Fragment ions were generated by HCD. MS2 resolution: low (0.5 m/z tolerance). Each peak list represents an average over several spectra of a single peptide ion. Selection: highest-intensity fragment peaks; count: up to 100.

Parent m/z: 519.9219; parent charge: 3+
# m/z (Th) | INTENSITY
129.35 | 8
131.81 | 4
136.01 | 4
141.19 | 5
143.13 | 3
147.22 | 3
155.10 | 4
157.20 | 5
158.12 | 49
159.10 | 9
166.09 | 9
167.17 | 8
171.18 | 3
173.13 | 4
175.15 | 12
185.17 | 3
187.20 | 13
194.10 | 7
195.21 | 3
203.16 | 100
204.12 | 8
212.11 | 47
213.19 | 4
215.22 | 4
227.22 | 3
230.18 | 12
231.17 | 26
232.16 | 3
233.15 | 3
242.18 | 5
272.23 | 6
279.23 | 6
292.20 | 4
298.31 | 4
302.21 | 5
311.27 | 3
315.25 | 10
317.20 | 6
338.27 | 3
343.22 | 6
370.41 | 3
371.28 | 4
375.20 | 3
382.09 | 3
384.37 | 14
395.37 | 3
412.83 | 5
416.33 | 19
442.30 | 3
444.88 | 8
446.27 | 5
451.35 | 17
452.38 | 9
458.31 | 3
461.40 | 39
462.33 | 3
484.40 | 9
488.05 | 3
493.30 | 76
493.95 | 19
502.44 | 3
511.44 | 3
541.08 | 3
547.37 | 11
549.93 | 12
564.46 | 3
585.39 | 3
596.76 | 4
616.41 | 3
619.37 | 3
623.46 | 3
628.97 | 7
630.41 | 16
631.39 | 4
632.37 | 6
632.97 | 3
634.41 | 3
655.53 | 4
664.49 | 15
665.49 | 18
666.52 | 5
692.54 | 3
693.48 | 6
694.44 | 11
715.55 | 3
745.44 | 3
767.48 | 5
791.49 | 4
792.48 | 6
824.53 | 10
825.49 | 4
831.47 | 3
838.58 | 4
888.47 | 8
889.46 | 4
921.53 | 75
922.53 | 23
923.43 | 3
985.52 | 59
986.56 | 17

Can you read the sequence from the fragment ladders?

Precursor m/z = 519.9219, charge = 3+, neutral mass = 1556.744 Da.

y ladder from the C-terminus, baseline water + proton = 19.018:
y1 175.15: +156.13 = R
y3 317.20: +142.05 = tentatively A + A
y4 446.27: +129.07 = E
y5 547.37: +101.10 = T
y6 694.44: +147.07 = tentatively F, or M(+15.99)
y7 831.47: +137.03 = H
y8 888.47: +57.00 = G
y9 985.52: +97.05 = P
What remains between the final y ion and the whole peptide (MH+)? 572.23 = a gap, left open

The b series goes from the N-terminus, and its starting value is a proton (1.007):
b2 231.17: +230.16 = a gap (could be D + D, or E + T, or M + V, in either order)
b3 302.21: +71.04 = A

The complement of y 985.52 lies 271.03 from b 302.21: a gap (could be D + R, in either order)

Combined: (230.16 Da)A(271.03 Da)PGH(147.07 Da)TE(142.05 Da)R. These steps give only the mass of each gap.

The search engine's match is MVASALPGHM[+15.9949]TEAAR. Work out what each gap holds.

230.16 = MV (calculated 230.109)
271.03 = SAL (calculated 271.153)
147.07 = M[+15.9949] (calculated 147.035)
142.05 = AA (calculated 142.074)
Whole peptide: calculated 1556.744 Da, measured 1556.744.

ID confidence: high, 99%
Ions assigned:
ion	m/z
a2	203.16
y9++	493.30
y9	985.52
y1-NH3	158.12
b2	231.17
y7++	416.33
y9 isotope	986.56
y13++	664.49
y10++	549.93
y1	175.15
y5	547.37
y6	694.44
y9-H2O++	484.40
y8++	444.88
y8	888.47
y3	317.20
y4	446.27
b3	302.21
y1-H2O	157.20
y8 isotope	889.46
b4-H2O	371.28
y7	831.47
b5-H2O	442.30
y11++	585.39